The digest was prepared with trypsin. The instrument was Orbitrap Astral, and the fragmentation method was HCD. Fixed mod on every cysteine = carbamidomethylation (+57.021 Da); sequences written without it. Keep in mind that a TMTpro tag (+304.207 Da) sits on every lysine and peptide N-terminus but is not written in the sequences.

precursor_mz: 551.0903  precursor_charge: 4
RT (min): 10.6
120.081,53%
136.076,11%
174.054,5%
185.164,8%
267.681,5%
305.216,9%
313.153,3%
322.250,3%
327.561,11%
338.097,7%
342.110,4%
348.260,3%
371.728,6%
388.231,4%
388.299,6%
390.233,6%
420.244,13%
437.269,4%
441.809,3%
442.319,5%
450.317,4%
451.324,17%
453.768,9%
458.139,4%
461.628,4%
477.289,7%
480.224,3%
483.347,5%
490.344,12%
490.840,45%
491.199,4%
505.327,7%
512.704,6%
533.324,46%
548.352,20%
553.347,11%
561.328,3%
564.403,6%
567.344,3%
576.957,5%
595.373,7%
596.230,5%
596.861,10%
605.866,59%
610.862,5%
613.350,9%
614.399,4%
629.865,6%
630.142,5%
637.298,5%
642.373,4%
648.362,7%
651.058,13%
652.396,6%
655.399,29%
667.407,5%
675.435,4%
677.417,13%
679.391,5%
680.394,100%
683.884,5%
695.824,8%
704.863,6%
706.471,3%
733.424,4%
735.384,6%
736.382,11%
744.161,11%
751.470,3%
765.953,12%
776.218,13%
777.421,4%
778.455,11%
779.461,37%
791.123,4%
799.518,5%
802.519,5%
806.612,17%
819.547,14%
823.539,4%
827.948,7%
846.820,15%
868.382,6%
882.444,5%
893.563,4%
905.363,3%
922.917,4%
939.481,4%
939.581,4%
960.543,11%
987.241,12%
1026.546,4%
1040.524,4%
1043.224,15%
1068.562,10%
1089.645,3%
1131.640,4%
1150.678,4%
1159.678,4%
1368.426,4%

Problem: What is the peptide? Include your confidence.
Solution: DLFVIVDDPKK, almost certain, 99%

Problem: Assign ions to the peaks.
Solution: Imm-F = 120.081, cleaved tag = 305.216, y3^3 = 327.561, b1 = 420.244, y6^3 = 437.269, y2^2 = 442.319, y1 = 451.324, y3^2 = 490.840, a2 = 505.327, b2 = 533.324, y4^2 = 548.352, y5-H2O^2 = 596.861, y5^2 = 605.866, a3 = 652.396, y6^2 = 655.399, b3 = 680.394, a4 = 751.470, b4 = 779.461

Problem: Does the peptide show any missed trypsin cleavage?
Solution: Cleavage was missed after K10, for a total of 1.

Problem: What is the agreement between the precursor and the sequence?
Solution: The calculated m/z is 551.0895, so the error is +1.5 ppm.

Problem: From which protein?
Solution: Sorting nexin-30 (SNX30, Q5VWJ9), residues 90 to 100.